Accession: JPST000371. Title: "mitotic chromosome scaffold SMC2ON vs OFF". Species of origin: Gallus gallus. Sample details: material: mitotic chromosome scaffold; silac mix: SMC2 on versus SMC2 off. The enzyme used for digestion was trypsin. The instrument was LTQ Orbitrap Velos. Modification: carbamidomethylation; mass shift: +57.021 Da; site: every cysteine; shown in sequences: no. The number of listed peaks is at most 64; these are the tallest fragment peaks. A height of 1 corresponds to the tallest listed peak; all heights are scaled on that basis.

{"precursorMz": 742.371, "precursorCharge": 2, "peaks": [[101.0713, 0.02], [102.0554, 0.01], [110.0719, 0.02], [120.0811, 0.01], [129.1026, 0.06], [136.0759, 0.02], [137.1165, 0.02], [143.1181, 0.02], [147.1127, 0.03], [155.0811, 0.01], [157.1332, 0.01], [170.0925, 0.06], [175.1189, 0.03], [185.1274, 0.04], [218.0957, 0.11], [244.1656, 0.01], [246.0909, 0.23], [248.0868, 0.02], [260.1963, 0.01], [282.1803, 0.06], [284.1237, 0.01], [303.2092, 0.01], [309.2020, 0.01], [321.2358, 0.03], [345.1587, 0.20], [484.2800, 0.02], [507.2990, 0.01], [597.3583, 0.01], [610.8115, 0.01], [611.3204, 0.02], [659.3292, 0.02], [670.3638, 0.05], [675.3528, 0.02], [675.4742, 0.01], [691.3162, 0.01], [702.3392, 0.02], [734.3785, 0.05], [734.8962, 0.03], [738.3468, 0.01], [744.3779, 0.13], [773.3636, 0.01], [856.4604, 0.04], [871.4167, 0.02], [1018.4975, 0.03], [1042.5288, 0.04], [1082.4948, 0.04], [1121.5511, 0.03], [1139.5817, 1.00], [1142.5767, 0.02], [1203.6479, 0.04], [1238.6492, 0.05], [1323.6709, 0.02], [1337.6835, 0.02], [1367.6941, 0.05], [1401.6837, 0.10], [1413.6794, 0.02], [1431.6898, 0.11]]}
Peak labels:
| m/z | ion |
|---|---|
| 185.1274 | y1 +R(+10.01) |
| 321.2358 | y2 +K(+8.01) |
| 507.2990 | y4 +GE |
| 670.3638 | y5 +Y |
| 856.4604 | y7 +SV |
| 1042.5288 | y9 +GE |
| 1139.5817 | y10 +P |
| 1238.6492 | y11 +V |
| 246.0909 | b2 +NM |
| 345.1587 | b3 +V |
| 611.3204 | y11-NH3++ |
| 218.0957 | a2 |
| 155.0811 | int. PG |
| 284.1237 | int. PGE |
| 102.0554 | imm. E |
| 136.0759 | imm. Y |
Sequence: NMVPGESVYGEK(+8.01)R(+10.01) [secure]
PTMs: a heavy SILAC label on K12 and a heavy SILAC label on R13 | Molecular formula: C50[13C]12H100N12[15N]6O21S | Calculated monoisotopic mass: 1482.7256 Da | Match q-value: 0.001 | From protein: rRNA 2'-O-methyltransferase fibrillarin (A0A8V0X119) | Precursor neutral mass: 1482.727 Da